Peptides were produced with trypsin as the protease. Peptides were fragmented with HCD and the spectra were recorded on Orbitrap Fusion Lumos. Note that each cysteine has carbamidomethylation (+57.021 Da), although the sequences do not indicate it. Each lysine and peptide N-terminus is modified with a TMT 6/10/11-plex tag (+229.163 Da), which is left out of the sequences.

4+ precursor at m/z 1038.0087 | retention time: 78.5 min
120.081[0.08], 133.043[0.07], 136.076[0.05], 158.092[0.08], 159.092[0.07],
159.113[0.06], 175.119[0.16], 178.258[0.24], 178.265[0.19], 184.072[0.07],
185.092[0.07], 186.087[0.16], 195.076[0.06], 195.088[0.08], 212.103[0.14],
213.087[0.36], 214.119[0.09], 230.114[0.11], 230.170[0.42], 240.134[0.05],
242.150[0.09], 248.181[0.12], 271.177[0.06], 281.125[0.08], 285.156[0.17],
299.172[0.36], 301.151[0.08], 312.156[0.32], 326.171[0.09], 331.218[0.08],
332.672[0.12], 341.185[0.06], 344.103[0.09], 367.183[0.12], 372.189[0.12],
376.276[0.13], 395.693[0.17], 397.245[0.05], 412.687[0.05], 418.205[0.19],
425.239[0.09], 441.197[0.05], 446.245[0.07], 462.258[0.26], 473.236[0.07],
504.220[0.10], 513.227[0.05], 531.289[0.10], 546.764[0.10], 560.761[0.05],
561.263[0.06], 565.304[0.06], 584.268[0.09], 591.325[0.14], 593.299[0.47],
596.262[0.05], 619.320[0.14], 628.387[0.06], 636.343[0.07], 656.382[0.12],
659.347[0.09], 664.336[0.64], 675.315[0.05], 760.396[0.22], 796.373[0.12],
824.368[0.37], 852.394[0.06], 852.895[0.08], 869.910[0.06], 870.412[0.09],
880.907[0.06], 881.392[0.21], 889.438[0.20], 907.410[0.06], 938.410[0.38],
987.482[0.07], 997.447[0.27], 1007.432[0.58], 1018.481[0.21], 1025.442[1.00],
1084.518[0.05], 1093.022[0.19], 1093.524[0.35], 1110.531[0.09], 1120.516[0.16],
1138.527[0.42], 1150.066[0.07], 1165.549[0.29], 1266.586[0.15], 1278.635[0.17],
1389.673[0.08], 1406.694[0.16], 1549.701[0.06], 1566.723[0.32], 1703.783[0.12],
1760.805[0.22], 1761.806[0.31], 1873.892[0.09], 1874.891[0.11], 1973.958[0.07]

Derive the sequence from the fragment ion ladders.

Since the precursor at m/z 1038.0087 has charge 4+, its neutral mass is 4148.006 Da.

y ladder as read from the C-terminus, with water plus a proton (19.018) as the base:
y1 175.119: +156.101 = R
y? 418.205: +243.086 = a gap that may be D + Q, or E + N, or G + W (this step gives no order)
y? 531.289: +113.084 = L/I
y? 659.347: +128.058 = Q
y? 760.396: +101.049 = T
y? 889.438: +129.042 = E
y? 1018.481: +129.043 = E
y? 1165.549: +147.068 = F
y? 1278.635: +113.086 = L/I
y? 1406.694: +128.059 = Q
y? 1566.723: +160.029 = C(+57.02)
y? 1703.783: +137.060 = H
y? 1760.805: +57.022 = G
y? 1873.892: +113.087 = L/I
MH+ minus the last y ion: 2275.12 = unidentified residues

The b series goes from the N-terminus, and its starting value is a proton (1.007):
b1 331.218: +330.211 = T with the terminal +229.16
b2 462.258: +131.040 = M
b3 593.299: +131.041 = M
b4 664.336: +71.037 = A
b5 824.368: +160.032 = C(+57.02)
b6 881.392: +57.024 = G
b7 938.410: +57.018 = G
b8 1025.442: +87.032 = S
b9 1138.527: +113.085 = L/I
b10 1266.586: +128.059 = Q

Joining the ladders at b 1266.586 and y 1873.892: 1009.54 = unidentified residues

Result: TMMACGGSLQ(1009.54 Da)LGHCQLFEETQL(243.086 Da)R, incomplete where a mass is shown. I and L are not distinguished.

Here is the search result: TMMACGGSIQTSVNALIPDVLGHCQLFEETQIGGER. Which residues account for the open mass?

1009.54: TSVNALIPDV, 1009.544 by calculation
243.086: GGE, 243.086 by calculation
Peptide mass: 4148.000 Da (calculated).

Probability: 99%
Interpreted peaks:
ion	m/z
imm. F	120.08
imm. C(cam)	133.04
y1-NH3	158.09
y1	175.12
internal PD-CO	185.09
internal NA	186.09
internal GH	195.09
internal QT-H2O	212.10
internal PD	213.09
internal VN	214.12
internal QT	230.11
whole tag	230.17
internal IQ	242.15
internal VNA	285.16
internal NAL	299.17
internal SVN	301.15
internal PDV	312.16
internal IPD	326.17
b1	331.22
y7-NH3++	372.19
y4	418.21
internal IPDV	425.24
b2	462.26
y5	531.29
a3	565.30
b3	593.30
internal PDVLGH	619.32
a4	636.34
y6	659.35
b4	664.34
y7	760.40
a5	796.37
b5	824.37
y14++	852.39
y14++ iso1	852.90
y15++	880.91
b6	881.39
y8	889.44
b7	938.41
a8	997.45
b8-H2O	1007.43
y9	1018.48
b8	1025.44
y19-NH3++	1084.52
y19++	1093.02
y19++ iso1	1093.52
a9	1110.53
b9-H2O	1120.52
b9	1138.53
y10	1165.55
b10	1266.59
y11	1278.64
y12-NH3	1389.67
y12	1406.69
y13-NH3	1549.70
y13	1566.72
y14	1703.78
y15	1760.81
y15 iso1	1761.81
y16	1873.89
y16 iso1	1874.89